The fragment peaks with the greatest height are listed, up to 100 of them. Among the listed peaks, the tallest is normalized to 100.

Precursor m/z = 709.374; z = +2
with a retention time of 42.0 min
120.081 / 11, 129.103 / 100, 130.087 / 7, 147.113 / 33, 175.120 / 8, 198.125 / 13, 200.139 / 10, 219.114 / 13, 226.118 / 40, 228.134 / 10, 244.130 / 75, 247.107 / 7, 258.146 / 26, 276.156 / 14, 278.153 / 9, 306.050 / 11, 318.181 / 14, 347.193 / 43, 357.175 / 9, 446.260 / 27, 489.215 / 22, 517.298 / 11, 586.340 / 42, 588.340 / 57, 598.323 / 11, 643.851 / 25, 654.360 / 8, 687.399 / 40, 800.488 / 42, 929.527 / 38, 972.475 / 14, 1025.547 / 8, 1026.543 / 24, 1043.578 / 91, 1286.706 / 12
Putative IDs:
#1 MN[+0.9840]KNELVAAVAEK, near certain
Mods: deamidation on N2; Theoretical neutral mass: 1416.7283 Da; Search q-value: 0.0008; From protein: DNA-binding protein HU (BruAb1_1111, Q57D32); Observed mass: 1416.733 Da; Order not fixed by the main ion series: none
Ion assignments: 147.11 is y1, 276.16 is y2, 347.19 is y3, 446.26 is y4, 517.30 is y5, 588.34 is y6, 687.40 is y7, 800.49 is y8, 929.53 is y9, 1043.58 is y10, 586.34 is y11²⁺, 1286.71 is y12, 643.85 is y12²⁺, 489.22 is b4, 972.48 is b9, 129.10 is y1-H2O, 130.09 is y1-NH3, 258.15 is y2-H2O, 1025.55 is y10-H2O, 1026.54 is y10-NH3, 244.13 is int N[+0.9840]K, 357.18 is int NEL

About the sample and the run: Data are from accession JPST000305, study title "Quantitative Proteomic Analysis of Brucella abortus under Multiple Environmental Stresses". The biological material was derived from Brucella abortus. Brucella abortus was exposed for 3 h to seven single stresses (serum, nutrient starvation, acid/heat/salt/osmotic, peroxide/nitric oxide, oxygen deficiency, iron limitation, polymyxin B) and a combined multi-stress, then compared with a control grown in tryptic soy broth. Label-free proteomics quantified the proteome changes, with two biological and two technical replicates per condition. Recorded for this sample: strain: 104-M; material: cells. Cleaved with trypsin. What were the spectra measured on? Q Exactive.